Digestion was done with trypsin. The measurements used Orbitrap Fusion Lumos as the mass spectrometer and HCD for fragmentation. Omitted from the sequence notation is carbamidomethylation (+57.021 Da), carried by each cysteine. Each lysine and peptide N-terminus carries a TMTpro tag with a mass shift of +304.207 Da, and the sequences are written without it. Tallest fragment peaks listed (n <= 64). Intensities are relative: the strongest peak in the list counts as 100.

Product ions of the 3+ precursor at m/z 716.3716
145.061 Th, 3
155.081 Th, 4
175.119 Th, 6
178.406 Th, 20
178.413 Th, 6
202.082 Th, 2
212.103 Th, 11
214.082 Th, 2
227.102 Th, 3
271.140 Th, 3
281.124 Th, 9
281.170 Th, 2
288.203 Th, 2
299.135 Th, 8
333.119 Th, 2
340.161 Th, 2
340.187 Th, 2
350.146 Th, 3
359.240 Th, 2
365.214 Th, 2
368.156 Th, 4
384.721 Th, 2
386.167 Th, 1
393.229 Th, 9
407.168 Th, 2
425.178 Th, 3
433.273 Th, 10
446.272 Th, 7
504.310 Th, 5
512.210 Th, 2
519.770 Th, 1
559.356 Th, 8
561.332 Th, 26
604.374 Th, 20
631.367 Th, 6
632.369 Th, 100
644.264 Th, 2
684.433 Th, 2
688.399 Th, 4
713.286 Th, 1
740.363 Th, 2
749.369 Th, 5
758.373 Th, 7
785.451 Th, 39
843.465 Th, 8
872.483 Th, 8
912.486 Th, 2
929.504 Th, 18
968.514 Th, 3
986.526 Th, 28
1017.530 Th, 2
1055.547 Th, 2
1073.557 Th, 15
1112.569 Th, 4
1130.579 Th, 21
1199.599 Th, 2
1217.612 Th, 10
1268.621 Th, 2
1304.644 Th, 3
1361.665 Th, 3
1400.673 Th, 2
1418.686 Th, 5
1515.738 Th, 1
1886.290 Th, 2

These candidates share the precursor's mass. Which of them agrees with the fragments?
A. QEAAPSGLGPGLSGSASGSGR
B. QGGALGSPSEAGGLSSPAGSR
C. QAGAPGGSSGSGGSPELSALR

QAGAPGGSSGSGGSPELSALR, labeled C.

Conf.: very strong, 99%
Fragment matches: b4 = 632.369, y7 = 785.451, y10 = 986.526, b3 = 561.332, y12 = 1130.579, a4 = 604.374, y9 = 929.504, y11 = 1073.557, int. PGG = 212.103, b1 = 433.273, y13 = 1217.612, y7²⁺ = 393.229, y5 = 559.356, y8 = 872.483, b7 = 843.465, int. PGGS = 299.135, y17²⁺ = 758.373, y4 = 446.272, y1 = 175.119, y16 = 1418.686, y17-H2O²⁺ = 749.369, b2 = 504.310, y12-H2O = 1112.569, int. PG = 155.081, y6 = 688.399, y14 = 1304.644, int. PE = 227.102, y10-H2O = 968.514, y15 = 1361.665, int. GS = 145.061, b8-H2O = 912.486, y3 = 359.240, y13-H2O = 1199.599, int. GGS = 202.082, y11-H2O = 1055.547, int. PEL = 340.187, y7-NH3²⁺ = 384.721, y2 = 288.203, b9 = 1017.530, y16-H2O = 1400.673, int. PGGSS = 386.167, y17 = 1515.738